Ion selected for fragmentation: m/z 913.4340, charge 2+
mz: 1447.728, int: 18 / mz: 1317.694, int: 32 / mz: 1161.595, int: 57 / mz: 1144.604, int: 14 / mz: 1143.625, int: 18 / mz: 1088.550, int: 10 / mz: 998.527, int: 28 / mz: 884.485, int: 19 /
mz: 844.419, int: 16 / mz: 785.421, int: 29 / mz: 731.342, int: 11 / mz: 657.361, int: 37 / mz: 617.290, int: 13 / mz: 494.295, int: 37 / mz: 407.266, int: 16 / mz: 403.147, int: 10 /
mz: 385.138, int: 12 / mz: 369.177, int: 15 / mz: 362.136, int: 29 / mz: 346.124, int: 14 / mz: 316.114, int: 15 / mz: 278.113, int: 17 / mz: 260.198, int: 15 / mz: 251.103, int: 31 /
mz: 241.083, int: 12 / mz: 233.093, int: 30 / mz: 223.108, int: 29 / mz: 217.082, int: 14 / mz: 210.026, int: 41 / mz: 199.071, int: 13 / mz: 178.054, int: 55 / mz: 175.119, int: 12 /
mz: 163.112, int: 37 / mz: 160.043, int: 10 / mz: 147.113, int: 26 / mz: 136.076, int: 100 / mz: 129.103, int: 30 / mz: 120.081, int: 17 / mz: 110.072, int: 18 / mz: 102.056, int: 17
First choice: YSEEGVYNVQYSFIK
Estimated confidence: confident, 99%
Mass error: -2.0 ppm
Cleavages seen: 11 of 14
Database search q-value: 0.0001
Source protein: Palmitoyl-protein thioesterase ABHD10, mitochondrial (ABHD10, Q9NUJ1)
Protein positions: 209-223
Peaks accounted for:
mz: 1447.728, int: 18 = ? / mz: 1317.694, int: 32 = y11 / mz: 1161.595, int: 57 = y9 / mz: 1144.604, int: 14 = ? / mz: 1143.625, int: 18 = ? / mz: 1088.550, int: 10 = ? / mz: 998.527, int: 28 = y8 / mz: 884.485, int: 19 = y7 /
mz: 844.419, int: 16 = ? / mz: 785.421, int: 29 = y6 / mz: 731.342, int: 11 = ? / mz: 657.361, int: 37 = y5 / mz: 617.290, int: 13 = ? / mz: 494.295, int: 37 = y4 / mz: 407.266, int: 16 = y3 / mz: 403.147, int: 10 = int(SEEG) /
mz: 385.138, int: 12 = ? / mz: 369.177, int: 15 = ? / mz: 362.136, int: 29 = b3-H2O / mz: 346.124, int: 14 = int(SEE) / mz: 316.114, int: 15 = int(EEG) / mz: 278.113, int: 17 = int(YN) / mz: 260.198, int: 15 = y2 / mz: 251.103, int: 31 = b2 /
mz: 241.083, int: 12 = ? / mz: 233.093, int: 30 = b2-H2O / mz: 223.108, int: 29 = a2 / mz: 217.082, int: 14 = int(SE) / mz: 210.026, int: 41 = ? / mz: 199.071, int: 13 = int(SE-H2O) / mz: 178.054, int: 55 = ? / mz: 175.119, int: 12 = ? /
mz: 163.112, int: 37 = ? / mz: 160.043, int: 10 = ? / mz: 147.113, int: 26 = y1 / mz: 136.076, int: 100 = imm. Y / mz: 129.103, int: 30 = y1-H2O / mz: 120.081, int: 17 = imm. F / mz: 110.072, int: 18 = ? / mz: 102.056, int: 17 = imm. E

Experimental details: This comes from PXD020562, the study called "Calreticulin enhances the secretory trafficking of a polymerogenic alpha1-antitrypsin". The material is from Homo sapiens. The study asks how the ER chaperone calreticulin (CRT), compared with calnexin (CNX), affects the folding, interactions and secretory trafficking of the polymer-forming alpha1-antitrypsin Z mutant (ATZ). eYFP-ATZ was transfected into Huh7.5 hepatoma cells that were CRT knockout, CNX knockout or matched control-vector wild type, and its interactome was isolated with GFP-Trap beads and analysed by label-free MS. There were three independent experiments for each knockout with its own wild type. Sample details: strain: Huh7.5; material: hepatoma cells; treatment: transfected with eYFP-ATZ; extract: GFP-Trap pull-down of eYFP-ATZ. Enzymatic digestion was performed using trypsin. Fragmentation = HCD.